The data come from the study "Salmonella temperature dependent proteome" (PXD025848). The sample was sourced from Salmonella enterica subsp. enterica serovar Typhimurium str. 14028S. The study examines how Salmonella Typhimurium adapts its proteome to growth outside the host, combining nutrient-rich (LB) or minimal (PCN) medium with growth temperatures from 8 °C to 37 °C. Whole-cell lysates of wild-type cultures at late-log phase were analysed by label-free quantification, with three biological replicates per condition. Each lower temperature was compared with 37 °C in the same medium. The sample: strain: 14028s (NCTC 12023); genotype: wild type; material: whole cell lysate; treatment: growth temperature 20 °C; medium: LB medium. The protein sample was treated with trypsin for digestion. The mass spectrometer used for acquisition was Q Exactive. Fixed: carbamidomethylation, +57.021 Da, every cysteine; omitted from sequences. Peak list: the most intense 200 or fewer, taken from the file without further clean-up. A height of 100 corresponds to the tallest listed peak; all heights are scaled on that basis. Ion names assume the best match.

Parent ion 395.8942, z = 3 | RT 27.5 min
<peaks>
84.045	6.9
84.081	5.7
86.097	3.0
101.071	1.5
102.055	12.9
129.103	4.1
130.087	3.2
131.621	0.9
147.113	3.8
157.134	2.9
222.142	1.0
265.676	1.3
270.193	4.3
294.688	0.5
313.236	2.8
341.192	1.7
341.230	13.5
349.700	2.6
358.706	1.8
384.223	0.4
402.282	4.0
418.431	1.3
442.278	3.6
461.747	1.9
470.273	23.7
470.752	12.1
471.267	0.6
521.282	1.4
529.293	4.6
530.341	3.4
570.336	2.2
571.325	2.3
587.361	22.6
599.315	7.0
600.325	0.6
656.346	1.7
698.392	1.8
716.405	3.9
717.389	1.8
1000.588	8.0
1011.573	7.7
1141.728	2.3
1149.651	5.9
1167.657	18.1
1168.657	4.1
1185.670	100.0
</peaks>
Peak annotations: 147.113 y(1), 402.282 y(3), 530.341 y(4), 265.676 y(4) 2+, 587.361 y(5), 716.405 y(6), 358.706 y(6) 2+, 270.193 b(2), 341.230 b(3), 470.273 b(4), 599.315 b(5), 470.752 b(8) 2+, 129.103 y(1)-H2O, 130.087 y(1)-NH3, 570.336 y(5)-NH3, 698.392 y(6)-H2O, 349.700 y(6)-H2O 2+, 461.747 b(8)-H2O 2+, 313.236 a(3), 442.278 a(4), 1185.670 precursor, 84.045 imm E-H2O, 84.081 imm K-NH3, 86.097 imm L/I, 101.071 imm Q, 102.055 imm E
Proposed peptide: RIAEEGQRVK (99%)
PTMs: none; Monoisotopic mass: 1184.6626 Da; Precursor error: -1.5 ppm; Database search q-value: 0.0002; Residues whose order the peaks leave open: R1-I2